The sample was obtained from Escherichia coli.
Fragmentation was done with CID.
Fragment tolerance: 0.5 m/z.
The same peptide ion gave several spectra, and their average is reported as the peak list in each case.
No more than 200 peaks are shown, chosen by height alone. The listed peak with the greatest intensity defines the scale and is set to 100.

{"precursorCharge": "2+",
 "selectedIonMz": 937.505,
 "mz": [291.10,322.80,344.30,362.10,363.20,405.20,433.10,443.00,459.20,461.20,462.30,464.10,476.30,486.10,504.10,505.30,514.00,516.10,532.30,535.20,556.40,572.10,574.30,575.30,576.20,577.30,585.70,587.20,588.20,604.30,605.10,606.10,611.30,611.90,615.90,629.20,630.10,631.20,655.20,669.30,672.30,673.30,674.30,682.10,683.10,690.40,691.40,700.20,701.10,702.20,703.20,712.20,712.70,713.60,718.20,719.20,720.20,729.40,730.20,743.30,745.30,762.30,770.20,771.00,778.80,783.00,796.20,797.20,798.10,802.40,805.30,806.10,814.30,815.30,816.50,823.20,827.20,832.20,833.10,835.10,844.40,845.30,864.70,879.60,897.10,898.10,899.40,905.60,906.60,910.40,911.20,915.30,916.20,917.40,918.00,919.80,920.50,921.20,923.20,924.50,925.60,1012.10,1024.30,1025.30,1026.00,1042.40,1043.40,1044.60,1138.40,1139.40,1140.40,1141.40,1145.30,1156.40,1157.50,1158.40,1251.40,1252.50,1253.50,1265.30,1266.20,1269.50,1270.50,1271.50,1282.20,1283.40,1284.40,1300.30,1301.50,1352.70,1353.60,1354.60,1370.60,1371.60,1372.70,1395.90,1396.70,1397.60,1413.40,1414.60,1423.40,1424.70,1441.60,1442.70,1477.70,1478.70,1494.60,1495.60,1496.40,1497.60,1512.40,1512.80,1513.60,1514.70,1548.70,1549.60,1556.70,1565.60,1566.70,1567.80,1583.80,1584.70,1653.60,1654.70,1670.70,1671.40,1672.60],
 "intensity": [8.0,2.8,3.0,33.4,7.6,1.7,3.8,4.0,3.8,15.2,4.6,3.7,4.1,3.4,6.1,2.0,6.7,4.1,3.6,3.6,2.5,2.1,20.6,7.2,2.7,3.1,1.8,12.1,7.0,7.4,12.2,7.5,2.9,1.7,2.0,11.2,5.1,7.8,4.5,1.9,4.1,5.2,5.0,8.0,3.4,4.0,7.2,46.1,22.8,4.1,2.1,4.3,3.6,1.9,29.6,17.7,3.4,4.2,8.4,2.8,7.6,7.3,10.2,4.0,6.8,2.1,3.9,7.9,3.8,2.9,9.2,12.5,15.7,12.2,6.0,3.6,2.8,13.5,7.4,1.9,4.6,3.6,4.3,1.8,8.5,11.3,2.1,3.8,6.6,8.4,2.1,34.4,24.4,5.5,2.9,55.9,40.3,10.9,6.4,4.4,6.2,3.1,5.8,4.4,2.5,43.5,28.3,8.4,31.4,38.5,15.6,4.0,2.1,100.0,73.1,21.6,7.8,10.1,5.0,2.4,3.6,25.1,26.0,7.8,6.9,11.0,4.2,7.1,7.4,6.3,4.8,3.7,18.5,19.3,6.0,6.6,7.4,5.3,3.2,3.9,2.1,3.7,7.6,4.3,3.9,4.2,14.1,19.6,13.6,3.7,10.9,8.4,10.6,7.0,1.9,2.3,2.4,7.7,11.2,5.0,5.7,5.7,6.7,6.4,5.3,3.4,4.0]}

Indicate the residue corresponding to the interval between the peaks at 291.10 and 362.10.
A gap of 71.00 fits alanine (A), residue mass 71.04.

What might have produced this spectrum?
#1 FVADATINTPNGVLVASGK 99%

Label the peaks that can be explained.
mz,ion
291.10,y(3)
362.10,y(4)
461.20,y(5)
574.30,y(6)
673.30,y(7)
730.20,y(8)
844.40,y(9)
1042.40,y(11)
1156.40,y(12)
1269.50,y(13)
1370.60,y(14)
1441.60,y(15)
1556.70,y(16)
433.10,b(4)
504.10,b(5)
605.10,b(6)
718.20,b(7)
832.20,b(8)
1512.80,b(15)
1583.80,b(16)
1670.70,b(17)
1252.50,y(13)-NH3
1352.70,y(14)-H2O
805.30,y(17)-H2O 2+
486.10,b(5)-H2O
587.20,b(6)-H2O
700.20,b(7)-H2O
915.30,b(9)-H2O
1283.40,b(13)-NH3
1494.60,b(15)-H2O
1495.60,b(15)-NH3
1565.60,b(16)-H2O
1566.70,b(16)-NH3
1653.60,b(17)-NH3
814.30,b(8)-H2O or y(17) 2+
363.20,y(4) isotope
462.30,y(5) isotope
505.30,b(5) isotope
575.30,y(6) isotope
701.10,b(7)-H2O isotope
719.20,b(7) isotope
833.10,b(8) isotope
916.20,b(9)-H2O isotope
1043.40,y(11) isotope
1157.50,y(12) isotope
1253.50,y(13)-NH3 isotope
1284.40,b(13)-NH3 isotope
1371.60,y(14) isotope
1442.70,y(15) isotope
1496.40,b(15)-NH3 isotope
1567.80,b(16)-NH3 isotope
1584.70,b(16) isotope
1654.70,b(17)-NH3 isotope

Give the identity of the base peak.
At m/z 1156.40 the ion is y(12), which denotes the last 12 residues (NTPNGVLVASGK), charge 1+.